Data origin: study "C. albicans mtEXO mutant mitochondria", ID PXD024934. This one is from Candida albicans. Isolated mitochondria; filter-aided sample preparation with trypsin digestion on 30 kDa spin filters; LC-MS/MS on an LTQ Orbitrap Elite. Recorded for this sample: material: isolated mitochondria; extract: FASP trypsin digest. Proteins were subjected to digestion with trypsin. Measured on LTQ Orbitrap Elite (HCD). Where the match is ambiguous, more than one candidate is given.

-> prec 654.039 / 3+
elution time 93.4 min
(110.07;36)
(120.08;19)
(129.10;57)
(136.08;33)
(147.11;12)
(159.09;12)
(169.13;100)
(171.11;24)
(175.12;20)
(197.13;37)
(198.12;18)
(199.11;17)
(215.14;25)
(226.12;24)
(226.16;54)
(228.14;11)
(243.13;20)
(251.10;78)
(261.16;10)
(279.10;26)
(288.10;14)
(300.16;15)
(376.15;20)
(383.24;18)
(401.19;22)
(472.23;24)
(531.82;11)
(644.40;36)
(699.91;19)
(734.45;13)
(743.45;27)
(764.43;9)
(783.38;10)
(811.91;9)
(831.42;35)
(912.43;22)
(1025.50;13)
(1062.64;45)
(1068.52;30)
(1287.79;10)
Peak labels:
ion	m/z
immonium H	110.07
y1-H2O	129.10
immonium Y	136.08
y1	147.11
a2	251.10
b2	279.10
b3	376.15
y3	383.24
y9++	531.82
y11++	644.40
y13++	743.45
y9	1062.64
y11	1287.79
Ranked matches:
#1 DYPVPTPKPNELLIHVK, 90%
Molecular formula: C92H146N22O25; Explained intensity: 40%; Cleavages seen: 7 of 16; Source protein: Alcohol dehydrogenase 1 (ADH1, P43067); Order taken from the database: D1-Y2, P5-T6, P7-K8, P9-I14, H15-V16